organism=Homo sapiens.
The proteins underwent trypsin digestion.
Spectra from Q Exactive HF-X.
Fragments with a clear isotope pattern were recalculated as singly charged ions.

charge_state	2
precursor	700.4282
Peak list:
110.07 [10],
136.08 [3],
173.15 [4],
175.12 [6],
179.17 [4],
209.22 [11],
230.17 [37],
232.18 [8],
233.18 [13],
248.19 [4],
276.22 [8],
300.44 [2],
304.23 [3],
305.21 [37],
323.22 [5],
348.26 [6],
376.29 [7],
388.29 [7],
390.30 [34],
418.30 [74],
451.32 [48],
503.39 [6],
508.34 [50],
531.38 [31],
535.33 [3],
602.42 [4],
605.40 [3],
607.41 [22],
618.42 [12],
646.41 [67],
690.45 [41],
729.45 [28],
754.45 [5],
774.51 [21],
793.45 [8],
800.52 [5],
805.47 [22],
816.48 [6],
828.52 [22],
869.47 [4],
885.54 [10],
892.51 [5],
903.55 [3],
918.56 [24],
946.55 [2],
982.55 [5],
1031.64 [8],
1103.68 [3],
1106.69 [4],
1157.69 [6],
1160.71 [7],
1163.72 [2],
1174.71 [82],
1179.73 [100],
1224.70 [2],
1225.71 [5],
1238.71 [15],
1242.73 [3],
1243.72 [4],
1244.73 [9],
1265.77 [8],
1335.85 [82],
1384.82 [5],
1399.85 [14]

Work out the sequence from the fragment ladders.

The precursor, m/z 700.4282 with charge state 2+, has neutral mass 1398.842 Da.

y series, C-terminal end first, starting from the mass of water plus a proton (19.018):
y1 451.32: +432.30 = K(+304.21)
y2 508.34: +57.02 = G
y3 607.41: +99.07 = V
y4 754.45: +147.04 = M(+15.99)
y5 869.47: +115.02 = D
y6 982.55: +113.08 = L/I
MH+ minus the last y ion: 417.30 = L/I with the terminal +304.21

We read the b series from the N-terminus, starting from a proton (1.007):
b1 418.30: +417.29 = L/I with the terminal +304.21
b2 531.38: +113.08 = L/I
b3 646.41: +115.03 = D
b4 793.45: +147.04 = M(+15.99)
b5 892.51: +99.06 = V
Interval from the last b ion to the full peptide (MH+ less H2O): 489.33 = a gap that could be G + K(+304.21)

We match the spectrum to (tmtpro)-LLDM(ox)VGK(tmtpro), calculated mass 1398.840 Da. The steps do not tell L from I, so the letters chosen there are not shown by the ladders.

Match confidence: high, 99%
Fragment assignments:
ion	m/z
whole tag	305.21
a(1)	390.30
b(1)	418.30
y(1)	451.32
a(2)	503.39
y(2)	508.34
b(2)	531.38
y(3)	607.41
a(3)	618.42
b(3)	646.41
y(4)-CH4SO	690.45
b(4)-CH4SO	729.45
y(4)	754.45
b(4)	793.45
y(5)-CH4SO	805.47
b(5)-CH4SO	828.52
y(5)	869.47
b(6)-CH4SO	885.54
b(5)	892.51
y(6)-CH4SO	918.56
y(6)	982.55
precursor	1399.85